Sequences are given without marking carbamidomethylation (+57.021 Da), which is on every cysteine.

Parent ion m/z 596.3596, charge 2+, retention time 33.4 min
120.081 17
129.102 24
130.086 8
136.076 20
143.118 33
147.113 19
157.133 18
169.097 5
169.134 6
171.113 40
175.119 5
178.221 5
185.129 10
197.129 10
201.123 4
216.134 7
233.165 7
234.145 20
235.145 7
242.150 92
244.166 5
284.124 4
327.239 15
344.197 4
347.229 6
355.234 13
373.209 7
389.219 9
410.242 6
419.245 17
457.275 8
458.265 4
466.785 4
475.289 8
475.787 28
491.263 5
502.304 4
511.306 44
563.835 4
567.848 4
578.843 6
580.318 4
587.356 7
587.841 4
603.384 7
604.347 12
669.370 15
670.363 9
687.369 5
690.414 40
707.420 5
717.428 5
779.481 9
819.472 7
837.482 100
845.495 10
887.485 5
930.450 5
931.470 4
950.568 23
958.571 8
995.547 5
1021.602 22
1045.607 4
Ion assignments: 147.113 is y1 +K, 234.145 is y2 +S, 347.229 is y3 +I, 475.289 is y4 +Q, 603.384 is y5 +K, 690.414 is y6 +S, 837.482 is y7 +F, 419.245 is y7++, 950.568 is y8 +I, 475.787 is y8++, 1021.602 is y9 +A, 511.306 is y9++, 567.848 is y10++ +L, 171.113 is b2 +GL, 242.150 is b3 +A, 355.234 is b4 +I, 502.304 is b5 +F, 717.428 is b7 +SK, 845.495 is b8 +Q, 958.571 is b9 +I, 1045.607 is b10 +S, 129.102 is y1-H2O, 130.086 is y1-NH3, 216.134 is y2-H2O, 457.275 is y4-H2O, 458.265 is y4-NH3, 819.472 is y7-H2O, 410.242 is y7-H2O++, 466.785 is y8-H2O++, 143.118 is a2, 327.239 is a4, 587.356 is parent-H2O++, 587.841 is parent-NH3++, 157.133 is int LA-CO, 185.129 is int LA, 201.123 is int IS, 344.197 is int SKQ, 491.263 is int FSKQ, 120.081 is imm(F), 235.145 is y2 isotope
Possible identities:
1. GLAIFSKQISK (almost certain)
Mods: none
Formula: C55H94N14O15
Precursor mass error: +2.0 ppm
Neutral mass: 1190.705 Da
Stretches of unproven order: none

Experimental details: Conditions of this sample: run type: standard; material: synthetic tryptic peptide pool. Measured on Orbitrap Fusion ETD (HCD). Material: synthetic peptides.